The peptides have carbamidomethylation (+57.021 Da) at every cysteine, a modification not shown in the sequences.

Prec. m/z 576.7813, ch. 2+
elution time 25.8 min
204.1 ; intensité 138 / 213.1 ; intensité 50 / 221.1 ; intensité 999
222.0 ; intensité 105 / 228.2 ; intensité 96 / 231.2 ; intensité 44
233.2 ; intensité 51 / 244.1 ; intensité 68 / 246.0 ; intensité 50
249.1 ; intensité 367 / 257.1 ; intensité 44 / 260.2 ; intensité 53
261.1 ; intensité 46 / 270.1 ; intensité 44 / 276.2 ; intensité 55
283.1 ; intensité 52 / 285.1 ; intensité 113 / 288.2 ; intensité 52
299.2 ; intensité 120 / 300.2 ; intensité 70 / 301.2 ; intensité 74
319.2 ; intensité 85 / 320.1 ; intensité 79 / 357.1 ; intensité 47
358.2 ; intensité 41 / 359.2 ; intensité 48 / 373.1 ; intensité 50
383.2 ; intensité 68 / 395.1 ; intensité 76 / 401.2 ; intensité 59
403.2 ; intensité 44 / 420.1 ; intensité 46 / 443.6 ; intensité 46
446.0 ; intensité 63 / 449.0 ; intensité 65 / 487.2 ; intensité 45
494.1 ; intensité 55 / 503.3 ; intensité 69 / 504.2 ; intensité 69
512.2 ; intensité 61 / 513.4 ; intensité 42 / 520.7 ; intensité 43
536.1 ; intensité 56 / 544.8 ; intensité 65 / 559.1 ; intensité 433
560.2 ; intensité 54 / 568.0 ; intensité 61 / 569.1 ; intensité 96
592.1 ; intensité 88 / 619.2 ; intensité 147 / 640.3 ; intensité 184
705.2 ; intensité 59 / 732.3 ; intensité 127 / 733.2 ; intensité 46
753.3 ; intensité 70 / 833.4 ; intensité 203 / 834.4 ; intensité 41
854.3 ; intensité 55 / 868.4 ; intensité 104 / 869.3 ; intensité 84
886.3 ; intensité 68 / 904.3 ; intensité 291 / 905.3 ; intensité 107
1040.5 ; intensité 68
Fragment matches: 276.2 y2, 504.2 y4, 619.2 y5, 732.3 y6, 833.4 y7, 904.3 y8, 249.1 b2, 320.1 b3, 373.1 y3-NH3, 487.2 y4-NH3, 886.3 y8-H2O, 231.2 b2-H2O, 403.2 b4-H2O, 221.1 a2, 733.2 y6 isotope, 834.4 y7 isotope, 905.3 y8 isotope
Interpretation: TFATLDNNEK
Estimated probability: 99%
PTMs: none | Chemical formula: C49H77N13O19 | Intensity explained: 43% | Bond coverage: 6 of 9 | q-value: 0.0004 | Taxon: Bacillus subtilis

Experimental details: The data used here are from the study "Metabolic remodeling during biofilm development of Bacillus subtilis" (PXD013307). The sample was prepared from Bacillus subtilis subsp. subtilis NCIB 3610 = ATCC 6051 = DSM 10. Conditions of this sample: strain: NCIB 3610; material: pellicle biofilm cells; time: 28 h. The protease used was trypsin. Peptide fragmentation: HCD. Fragment m/z values are accurate only to about 0.5.